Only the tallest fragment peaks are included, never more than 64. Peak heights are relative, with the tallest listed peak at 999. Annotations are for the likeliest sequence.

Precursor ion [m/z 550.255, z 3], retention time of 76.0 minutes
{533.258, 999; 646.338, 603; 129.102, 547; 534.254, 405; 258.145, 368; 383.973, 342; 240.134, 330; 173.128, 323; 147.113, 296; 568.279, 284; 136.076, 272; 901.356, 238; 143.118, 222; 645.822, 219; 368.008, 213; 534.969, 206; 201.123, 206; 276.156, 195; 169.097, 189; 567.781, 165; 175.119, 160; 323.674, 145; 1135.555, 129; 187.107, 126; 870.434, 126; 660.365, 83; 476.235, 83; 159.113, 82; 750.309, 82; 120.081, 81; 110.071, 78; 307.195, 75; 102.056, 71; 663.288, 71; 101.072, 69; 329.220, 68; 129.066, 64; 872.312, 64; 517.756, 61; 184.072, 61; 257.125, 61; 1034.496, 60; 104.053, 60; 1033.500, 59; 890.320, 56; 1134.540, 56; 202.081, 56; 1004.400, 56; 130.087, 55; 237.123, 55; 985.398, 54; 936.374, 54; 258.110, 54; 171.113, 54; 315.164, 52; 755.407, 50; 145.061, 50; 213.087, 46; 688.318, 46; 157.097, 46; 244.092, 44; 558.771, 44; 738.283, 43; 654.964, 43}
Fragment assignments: y(1)+ +K = 147.113, y(2)+ +E = 276.156, y(4)+ +AE = 476.235, y(5)+ +G = 533.258, y(6)+ +I = 646.338, y(6)++ = 323.674, y(11)++ = 558.771, b(2)+ +GS = 145.061, b(3)+ +G = 202.081, b(10)+ = 890.320, y(1)-H2O+ = 129.102, y(1)-NH3+ = 130.087, y(2)-H2O+ = 258.145, y(6)-NH3++ = 315.164, b(3)-H2O+ = 184.072, b(10)-H2O+ = 872.312, b(11)-H2O+ = 985.398, internal GAE = 258.110, imm(Q) = 101.072, imm(E) = 102.056, imm(M) = 104.053
Peptide: GSGMAEQDGGLIGAEEK
Reliability: 0.99
Monoisotopic mass: 1647.7410 Da | Explained intensity: 41% | Bonds covered: 9 of 16 | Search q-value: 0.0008 | Stretches of unproven order: G1-S2, M4-E6, Q7-G10, A14-E15

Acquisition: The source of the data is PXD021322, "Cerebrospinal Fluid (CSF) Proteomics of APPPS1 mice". Source species: Mus musculus. Sample conditions: material: cerebrospinal fluid; time: adult. Proteolytic enzyme: trypsin. Acquisition: HCD on Q Exactive.